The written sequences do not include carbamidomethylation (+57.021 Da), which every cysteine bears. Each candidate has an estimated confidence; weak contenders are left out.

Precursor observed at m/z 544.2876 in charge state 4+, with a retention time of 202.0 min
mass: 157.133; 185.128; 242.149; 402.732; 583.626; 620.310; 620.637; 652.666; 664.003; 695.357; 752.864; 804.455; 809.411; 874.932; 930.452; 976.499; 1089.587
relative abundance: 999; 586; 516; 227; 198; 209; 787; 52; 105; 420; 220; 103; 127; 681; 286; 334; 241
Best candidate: LALQMIDHYLGDTLRETGK
Match probability: 45%
Runners-up: IALQMIDHYLGDTLRETGK [45%]
The sequence fits with Ile and with Leu.
Peak annotations under the best match:
- 157.133: a2
- 185.128: b2
- 242.149: LQ internal
- 402.732: y7++
- 583.626: y15+++
- 664.003: y17+++
- 695.357: y12++
- 752.864: y13++
- 804.455: y7
- 809.411: y14++
- 874.932: y15++
- 930.452: y16-NH3++
- 976.499: y9
- 1089.587: y10

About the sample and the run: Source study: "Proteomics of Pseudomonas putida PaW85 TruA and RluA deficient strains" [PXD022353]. Species of origin: Pseudomonas putida KT2440. The peptides result from digestion with trypsin. The mass spectrometer used for acquisition was LTQ Orbitrap XL.